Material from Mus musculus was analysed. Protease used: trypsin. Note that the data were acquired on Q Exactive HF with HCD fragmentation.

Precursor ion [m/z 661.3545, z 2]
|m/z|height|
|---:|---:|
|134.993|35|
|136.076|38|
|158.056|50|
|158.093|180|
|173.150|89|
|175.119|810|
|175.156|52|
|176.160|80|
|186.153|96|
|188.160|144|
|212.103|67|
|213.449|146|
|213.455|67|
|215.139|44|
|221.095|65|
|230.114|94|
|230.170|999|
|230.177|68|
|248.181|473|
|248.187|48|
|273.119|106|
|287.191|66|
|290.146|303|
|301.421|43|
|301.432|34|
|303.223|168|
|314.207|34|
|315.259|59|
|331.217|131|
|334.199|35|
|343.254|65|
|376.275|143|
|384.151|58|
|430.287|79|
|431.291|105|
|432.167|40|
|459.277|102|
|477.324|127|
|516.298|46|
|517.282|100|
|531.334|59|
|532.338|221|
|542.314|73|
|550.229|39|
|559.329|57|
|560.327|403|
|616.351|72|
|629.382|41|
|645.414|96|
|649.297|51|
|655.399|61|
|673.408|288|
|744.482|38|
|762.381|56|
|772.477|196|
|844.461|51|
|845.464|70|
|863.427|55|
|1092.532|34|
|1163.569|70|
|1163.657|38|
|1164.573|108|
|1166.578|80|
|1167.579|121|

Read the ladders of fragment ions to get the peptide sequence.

The 2+ precursor ion, m/z 661.3545, has neutral mass 1320.694 Da.

y series | from C-terminus | start H2O + H+ (19.018):
y1 175.119: +156.101 = R
y2 290.146: +115.027 = D
y4 550.229: +260.083 = a gap (could be E + M, in either order)
y5 649.297: +99.068 = V
y6 762.381: +113.084 = L/I
y7 863.427: +101.046 = T
Intact peptide (MH+) less the final y ion: 458.27 = a gap (could be Q + T, after taking off the terminal +229.16, in either order)

Series: b; read from: N-terminus; start: a proton (1.007):
b1 331.217: +330.210 = T with the terminal +229.16
b2 459.277: +128.060 = Q
b3 560.327: +101.050 = T
b4 673.408: +113.081 = L/I
b5 772.477: +99.069 = V

The steps fix [+229.1629]-TQTLV<260.083>DR, where a mass stands for residues that they leave open. L = Leu or Ile.

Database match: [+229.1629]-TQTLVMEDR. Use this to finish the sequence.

260.083: ME, 260.083 by calculation
The peptide's calculated mass is 1320.691 Da.

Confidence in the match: very strong
Matched peaks:
y1-NH3: 158.093
y1: 175.119
QT-H2O internal: 212.103
TL internal: 215.139
QT internal: 230.114
tag ion: 230.170
y2-NH3: 273.119
y2: 290.146
a1: 303.223
TLV internal: 314.207
b1: 331.217
b2: 459.277
b3-H2O: 542.314
y4: 550.229
b3: 560.327
a4: 645.414
y5: 649.297
b4-H2O: 655.399
b4: 673.408
a5: 744.482
y6: 762.381
b5: 772.477
y7: 863.427